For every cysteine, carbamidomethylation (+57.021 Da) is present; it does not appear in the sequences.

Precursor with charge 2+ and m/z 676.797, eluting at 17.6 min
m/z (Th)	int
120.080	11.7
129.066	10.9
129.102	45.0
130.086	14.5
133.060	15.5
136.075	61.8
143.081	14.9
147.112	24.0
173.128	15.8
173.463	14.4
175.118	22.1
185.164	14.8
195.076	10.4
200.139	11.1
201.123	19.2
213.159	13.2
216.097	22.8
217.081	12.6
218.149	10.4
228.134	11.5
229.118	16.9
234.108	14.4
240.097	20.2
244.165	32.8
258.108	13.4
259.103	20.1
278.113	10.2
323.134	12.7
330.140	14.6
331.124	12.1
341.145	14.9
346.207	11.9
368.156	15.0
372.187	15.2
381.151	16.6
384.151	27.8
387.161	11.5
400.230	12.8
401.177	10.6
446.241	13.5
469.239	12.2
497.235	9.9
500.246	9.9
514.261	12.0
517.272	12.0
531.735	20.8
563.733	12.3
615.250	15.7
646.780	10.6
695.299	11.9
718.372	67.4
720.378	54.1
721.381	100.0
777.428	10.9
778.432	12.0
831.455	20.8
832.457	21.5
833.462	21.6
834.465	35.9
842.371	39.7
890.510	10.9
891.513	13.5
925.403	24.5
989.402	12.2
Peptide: ENHYAVGAYNTN (0.75); alternatively something unlisted (0.25)
Fragment ions: 133.06 is y1; 136.08 is immonium Y; 216.10 is a2; 217.08 is y2-NH3; 234.11 is y2; 330.14 is y3-H2O; 331.12 is y3-NH3; 381.15 is b3; 615.25 is b5; 842.37 is b8

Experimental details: Mouse cecal microbial communities were incubated anaerobically in diluted medium with inulin, either unlabeled or uniformly 13C-labeled, to trace substrate assimilation into proteins by proteomic stable isotope probing. Samples were taken over a 24-hour time course (0–24 h) with biological replicates and analysed by label-free metaproteomics. The peptides come from proteins digested with trypsin. Note that the data were acquired on Orbitrap Fusion with HCD fragmentation.